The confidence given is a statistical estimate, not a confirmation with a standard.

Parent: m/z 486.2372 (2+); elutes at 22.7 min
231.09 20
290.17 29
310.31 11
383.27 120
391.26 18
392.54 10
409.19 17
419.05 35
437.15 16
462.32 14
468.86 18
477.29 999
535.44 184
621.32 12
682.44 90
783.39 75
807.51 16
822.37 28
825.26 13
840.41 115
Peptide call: MGTFPQYK (very high)
PTMs: none
Precursor error: +1.7 ppm
Explained intensity: 91%
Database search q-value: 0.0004
Source protein: Aldehyde-alcohol dehydrogenase (adhE, A0A136WFY6)
Protein positions: 777-784
Species: Anaerotignum neopropionicum
Neutral mass: 970.460 Da
Residues the ladder does not order: P5-K8
Annotated peaks: b3 = 290.17 | y6-H2O++ = 383.27 | b4-H2O = 419.05 | p-H2O++ = 477.29 | y4 = 535.44 | y5 = 682.44 | y6 = 783.39 | y7-H2O = 822.37 | y7 = 840.41

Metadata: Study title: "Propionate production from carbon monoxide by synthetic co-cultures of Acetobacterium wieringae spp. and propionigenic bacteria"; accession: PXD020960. Species listed for the study: Acetobacterium wieringae and Anaerotignum neopropionicum DSM 3847. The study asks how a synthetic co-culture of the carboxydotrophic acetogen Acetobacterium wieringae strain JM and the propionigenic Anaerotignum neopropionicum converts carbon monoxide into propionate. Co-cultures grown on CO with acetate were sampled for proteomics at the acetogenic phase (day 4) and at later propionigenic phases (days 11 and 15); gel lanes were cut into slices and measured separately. Experimental condition: strain: Acetobacterium wieringae strain JM + Anaerotignum neopropionicum DSM 3847; material: cell pellet; treatment: carbon monoxide with 20 mM acetate; medium: basal medium with 1 mM formate, 0.1 g/L yeast extract, 20 mM acetate, CO/N2/CO2 (50:30:20) headspace; time: day 15; extract: SDS lysate, in-gel trypsin digest; fraction: gel slice 1. Digest: trypsin. The peptide ions were fragmented by CID; the mass spectrometer was LTQ Orbitrap. Expect fragment mass errors of up to 0.5 m/z.